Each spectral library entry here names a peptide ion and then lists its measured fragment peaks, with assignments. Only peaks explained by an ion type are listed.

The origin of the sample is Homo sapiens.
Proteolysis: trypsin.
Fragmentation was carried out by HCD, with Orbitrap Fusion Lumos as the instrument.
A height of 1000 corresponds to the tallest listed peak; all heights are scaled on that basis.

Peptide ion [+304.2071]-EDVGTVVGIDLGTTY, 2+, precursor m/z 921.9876
```
182.081 (rel. 79) <y1+>
265.118 (rel. 92) <y2-H2O+>
283.128 (rel. 247) <y2+>
286.139 (rel. 192) <int. GID>
385.208 (rel. 229) <int. VGID>
423.187 (rel. 109) <y4-H2O+>
434.257 (rel. 113) <b1+>
549.284 (rel. 293) <b2+>
648.353 (rel. 238) <b3+>
705.373 (rel. 207) <b4+>
778.426 (rel. 71) <a5+>
788.411 (rel. 454) <b5-H2O+>
806.421 (rel. 754) <b5+>
877.495 (rel. 138) <a6+>
887.479 (rel. 289) <b6-H2O+>
905.489 (rel. 1000) <b6+>
1004.558 (rel. 651) <b7+>
1061.579 (rel. 788) <b8+>
1174.663 (rel. 220) <b9+>
1289.691 (rel. 439) <b10+>
1402.776 (rel. 75) <b11+>
```
Match probability: 99%